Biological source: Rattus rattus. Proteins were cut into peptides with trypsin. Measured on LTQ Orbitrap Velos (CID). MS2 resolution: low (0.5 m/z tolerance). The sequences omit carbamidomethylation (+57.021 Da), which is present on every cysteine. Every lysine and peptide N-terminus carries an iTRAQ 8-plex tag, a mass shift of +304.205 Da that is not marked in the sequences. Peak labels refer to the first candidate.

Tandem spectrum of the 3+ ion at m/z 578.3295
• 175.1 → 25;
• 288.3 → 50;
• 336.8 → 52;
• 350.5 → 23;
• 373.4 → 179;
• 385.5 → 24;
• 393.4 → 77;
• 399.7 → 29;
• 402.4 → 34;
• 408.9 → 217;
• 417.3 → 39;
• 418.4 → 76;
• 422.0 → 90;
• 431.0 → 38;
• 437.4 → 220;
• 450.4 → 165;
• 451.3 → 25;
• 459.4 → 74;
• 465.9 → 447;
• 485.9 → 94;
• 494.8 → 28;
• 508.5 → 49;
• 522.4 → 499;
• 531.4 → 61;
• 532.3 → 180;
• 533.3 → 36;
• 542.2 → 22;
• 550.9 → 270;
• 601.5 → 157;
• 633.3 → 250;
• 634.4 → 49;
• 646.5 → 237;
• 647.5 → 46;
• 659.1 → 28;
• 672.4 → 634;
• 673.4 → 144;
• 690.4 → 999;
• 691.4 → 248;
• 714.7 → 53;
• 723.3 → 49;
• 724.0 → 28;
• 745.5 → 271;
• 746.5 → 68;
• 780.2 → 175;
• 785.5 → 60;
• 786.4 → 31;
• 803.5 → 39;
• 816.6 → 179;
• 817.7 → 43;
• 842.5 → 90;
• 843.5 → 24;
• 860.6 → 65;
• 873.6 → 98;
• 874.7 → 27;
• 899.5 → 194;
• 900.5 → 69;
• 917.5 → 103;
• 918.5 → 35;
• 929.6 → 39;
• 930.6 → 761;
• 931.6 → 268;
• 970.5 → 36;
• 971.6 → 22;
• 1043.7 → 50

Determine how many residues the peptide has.
14 residues long.

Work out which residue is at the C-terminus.
R (arginine).

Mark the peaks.
175.1: y1 | 288.3: y2 | 373.4: b4++ | 402.4: y7++ | 408.9: b5++ | 417.3: y3 | 418.4: b1 | 422.0: y8-H2O++ | 431.0: y8++ | 437.4: b6++ | 450.4: y9-H2O++ | 459.4: y9++ | 465.9: b7++ | 485.9: y10-H2O++ | 494.8: y10++ | 522.4: b8++ | 531.4: b2 | 532.3: y4 | 533.3: y4 iso1 | 550.9: b9++ | 601.5: b10++ | 633.3: y5 | 634.4: y5 iso1 | 646.5: b3 | 647.5: b3 iso1 | 672.4: y6-H2O | 690.4: y6 | 691.4: y6 iso1 | 745.5: b4 | 746.5: b4 iso1 | 780.2: b13++ | 785.5: y7-H2O | 803.5: y7 | 816.6: b5 | 817.7: b5 iso1 | 860.6: y8 | 873.6: b6 | 874.7: b6 iso1 | 899.5: y9-H2O | 917.5: y9 | 918.5: y9 iso1 | 930.6: b7 | 931.6: b7 iso1 | 970.5: y10-H2O | 971.6: y10-H2O iso1 | 1043.7: b8

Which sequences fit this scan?
LLDVAGGLGTDELR, 0.99

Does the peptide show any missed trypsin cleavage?
Count: 0.

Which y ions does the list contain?
y1, y2, y3, y4, y5, y6, y7, y8, y9 and y10.